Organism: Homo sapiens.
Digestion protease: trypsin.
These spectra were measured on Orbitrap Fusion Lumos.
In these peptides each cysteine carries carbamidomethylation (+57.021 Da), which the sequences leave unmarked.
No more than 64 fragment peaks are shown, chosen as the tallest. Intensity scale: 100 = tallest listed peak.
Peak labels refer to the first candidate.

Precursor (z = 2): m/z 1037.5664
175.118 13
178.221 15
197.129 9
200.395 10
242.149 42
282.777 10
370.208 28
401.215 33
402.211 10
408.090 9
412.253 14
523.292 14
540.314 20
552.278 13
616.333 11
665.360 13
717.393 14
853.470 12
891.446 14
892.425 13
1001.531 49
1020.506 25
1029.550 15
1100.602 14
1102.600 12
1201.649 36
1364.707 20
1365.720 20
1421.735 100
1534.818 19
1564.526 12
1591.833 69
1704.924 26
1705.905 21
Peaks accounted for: 175.118 -> y(1), 401.215 -> y(3), 616.333 -> y(5), 717.393 -> y(6), 1001.531 -> y(9), 1100.602 -> y(10), 1201.649 -> y(11), 1364.707 -> y(12), 1421.735 -> y(13), 1534.818 -> y(14), 1591.833 -> y(15), 1704.924 -> y(16), 242.149 -> b(3), 370.208 -> b(4), 540.314 -> b(6), 523.292 -> b(6)-NH3, 412.253 -> internal IQLG, 1365.720 -> y(12) 13C
Call: GAIQLGIGYTVGNLTSKPER (0.99)
Modified residues: none
Molecular formula: C91H152N26O29
Error: -1.7 ppm
Bonds covered: 13 of 19
Source protein: Phosphatidylinositol 4-phosphate 5-kinase type-1 beta (PIP5K1B, O14986)
Taxon: Homo sapiens
Observed mass: 2073.118 Da